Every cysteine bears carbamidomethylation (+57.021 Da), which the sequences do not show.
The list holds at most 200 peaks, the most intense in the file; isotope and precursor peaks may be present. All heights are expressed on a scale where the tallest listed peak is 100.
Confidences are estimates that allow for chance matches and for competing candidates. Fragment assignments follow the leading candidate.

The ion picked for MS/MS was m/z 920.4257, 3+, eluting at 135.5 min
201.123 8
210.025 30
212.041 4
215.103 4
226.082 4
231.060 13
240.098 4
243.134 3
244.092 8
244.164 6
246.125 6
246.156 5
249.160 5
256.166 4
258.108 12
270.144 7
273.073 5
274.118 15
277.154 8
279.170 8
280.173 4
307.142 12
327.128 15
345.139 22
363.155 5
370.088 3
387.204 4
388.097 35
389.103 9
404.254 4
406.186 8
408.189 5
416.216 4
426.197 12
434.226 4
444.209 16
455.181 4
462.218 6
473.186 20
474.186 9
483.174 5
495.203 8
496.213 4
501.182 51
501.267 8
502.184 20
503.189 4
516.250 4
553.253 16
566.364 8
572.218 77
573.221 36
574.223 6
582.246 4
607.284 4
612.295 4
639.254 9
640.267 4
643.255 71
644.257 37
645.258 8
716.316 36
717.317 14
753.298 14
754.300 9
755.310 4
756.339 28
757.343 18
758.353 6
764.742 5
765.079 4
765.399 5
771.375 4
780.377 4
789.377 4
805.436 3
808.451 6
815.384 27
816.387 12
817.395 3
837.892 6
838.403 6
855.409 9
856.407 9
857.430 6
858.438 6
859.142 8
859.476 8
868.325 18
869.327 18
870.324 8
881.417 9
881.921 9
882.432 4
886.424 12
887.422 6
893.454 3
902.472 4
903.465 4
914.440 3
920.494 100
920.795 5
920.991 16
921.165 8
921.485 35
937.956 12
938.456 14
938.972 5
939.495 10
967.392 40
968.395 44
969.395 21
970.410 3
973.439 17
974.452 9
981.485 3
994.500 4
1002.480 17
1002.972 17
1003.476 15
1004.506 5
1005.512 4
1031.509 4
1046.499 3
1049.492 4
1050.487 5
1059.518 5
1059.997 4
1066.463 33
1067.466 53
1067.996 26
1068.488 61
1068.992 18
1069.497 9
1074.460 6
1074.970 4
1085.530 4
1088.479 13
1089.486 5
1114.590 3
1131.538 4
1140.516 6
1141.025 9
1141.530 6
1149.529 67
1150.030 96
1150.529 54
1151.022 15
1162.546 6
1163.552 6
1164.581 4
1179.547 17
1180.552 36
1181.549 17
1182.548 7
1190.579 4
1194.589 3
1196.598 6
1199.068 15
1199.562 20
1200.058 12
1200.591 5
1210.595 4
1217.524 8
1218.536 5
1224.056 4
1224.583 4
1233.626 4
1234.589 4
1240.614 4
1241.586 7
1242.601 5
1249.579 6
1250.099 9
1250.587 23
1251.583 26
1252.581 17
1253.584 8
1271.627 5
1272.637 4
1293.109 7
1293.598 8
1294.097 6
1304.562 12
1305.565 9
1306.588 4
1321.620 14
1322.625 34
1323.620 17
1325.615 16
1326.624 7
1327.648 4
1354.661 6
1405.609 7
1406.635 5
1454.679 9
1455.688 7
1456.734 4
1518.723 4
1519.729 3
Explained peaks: y2 +AR at 246.156 | y3 +C at 406.186 | y4 +F at 553.253 | y5 +Y at 716.316 | y6 +V at 815.384 | y6(2+) at 408.189 | y7 +A at 886.424 | y8 +S at 973.439 | y9 +D at 1088.479 | y10 +E at 1217.524 | y11 +S at 1304.562 | y12 +T at 1405.609 | y14(2+) +RL at 837.892 | y15(2+) +S at 881.417 | y16(2+) +L at 937.956 | y17(2+) +E at 1002.480 | y18(2+) +M at 1067.996 | y19(2+) +Y at 1149.529 | y20(2+) +V at 1199.068 | y21(2+) +T at 1249.579 | y22(2+) +S at 1293.109 | b4 at 363.155 | b5 +V at 462.218 | b11 at 1241.586 | b12 +L at 1354.661 | y19-H2O(2+) at 1140.516 | y19-NH3(2+) at 1141.025 | b3-H2O at 244.092 | b4-H2O at 345.139 | b5-H2O at 444.209 | b10-H2O at 1067.466 | b11-H2O(2+) at 612.295 | a5 at 434.226 | y5 13C at 717.317 | y6 13C at 816.387 | y6 13C2 at 817.395 | y15(2+) 13C at 881.921 | y7 13C at 887.422 | y16(2+) 13C at 938.456 | y9 13C at 1089.486 | y19-NH3(2+) 13C at 1141.530 | y19(2+) 13C at 1150.030 | y19(2+) 13C2 at 1150.529 | y19(2+) 13C3 at 1151.022 | y20(2+) 13C at 1199.562 | y20(2+) 13C2 at 1200.058 | y10 13C at 1218.536 | y11 13C at 1305.565
Shortlist: {"SSSTVYMELSRLTSEDSAVYFCAR": "99%"}
Formula: C117H183N31O42S2
Precursor error: -0.9 ppm
Intensity explained: 30%
Precursor neutral mass: 2758.255 Da
Residues the ladder does not order: A23-R24
Likely co-fragmented peptide: DAAIGTTPFSTCSVGTWFTPSAPQEK/3 at m/z 919.44, with b3 at 258.108 | y4 at 501.267 | y8 at 857.430 | y9 at 1004.506 | y10 at 1190.579

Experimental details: Organisms in this study: Homo sapiens and Mus musculus. The peptides come from proteins digested with trypsin. For these measurements the instrument was Q Exactive.